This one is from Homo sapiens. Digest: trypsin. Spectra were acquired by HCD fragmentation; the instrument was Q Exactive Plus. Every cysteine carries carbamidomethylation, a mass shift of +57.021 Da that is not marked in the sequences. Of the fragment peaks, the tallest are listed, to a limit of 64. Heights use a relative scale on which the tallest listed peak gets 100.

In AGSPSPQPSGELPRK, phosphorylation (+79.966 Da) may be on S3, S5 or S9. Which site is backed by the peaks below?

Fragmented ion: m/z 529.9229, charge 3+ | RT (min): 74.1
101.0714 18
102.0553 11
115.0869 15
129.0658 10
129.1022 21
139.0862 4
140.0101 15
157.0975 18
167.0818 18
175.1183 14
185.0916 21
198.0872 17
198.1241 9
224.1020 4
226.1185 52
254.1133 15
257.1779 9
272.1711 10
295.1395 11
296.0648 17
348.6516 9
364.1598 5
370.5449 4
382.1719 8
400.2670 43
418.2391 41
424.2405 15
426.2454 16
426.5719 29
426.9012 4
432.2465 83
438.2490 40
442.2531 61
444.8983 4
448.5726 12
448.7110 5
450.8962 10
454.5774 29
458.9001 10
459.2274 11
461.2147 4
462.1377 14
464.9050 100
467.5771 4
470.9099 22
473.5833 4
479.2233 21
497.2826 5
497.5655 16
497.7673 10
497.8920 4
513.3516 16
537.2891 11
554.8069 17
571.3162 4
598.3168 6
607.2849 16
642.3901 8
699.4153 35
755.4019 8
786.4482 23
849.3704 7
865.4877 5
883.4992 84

ion(s): b3+ at 296.0648 and y11++ at 598.3168 | fits: S3 | does not fit: S5. Placement on S3 fits y8++ at 442.2531, y7+ at 786.4482 and y8+ at 883.4992; placement on S9 does not. The peptide is AGS[+79.9663]PSPQPSGELPRK, with the modification on S3.

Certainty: firm
Assigned peaks: 101.0714 is a2+ | 102.0553 is imm E | 129.0658 is b2+ | 129.1022 is y1-H2O+ | 198.0872 is b3-H3PO4+ | 257.1779 is y4++ | 295.1395 is b4-H3PO4+ | 296.0648 is b3+ | 382.1719 is b5-H3PO4+ | 400.2670 is y3+ | 442.2531 is y8++ | 462.1377 is b5-H2O+ | 479.2233 is b6-H3PO4+ | 497.2826 is y9-H2O++ | 497.7673 is y9-NH3++ | 513.3516 is y4+ | 554.8069 is y10++ | 598.3168 is y11++ | 607.2849 is b7-H3PO4+ | 642.3901 is y5+ | 699.4153 is y6+ | 786.4482 is y7+ | 865.4877 is y8-H2O+ | 883.4992 is y8+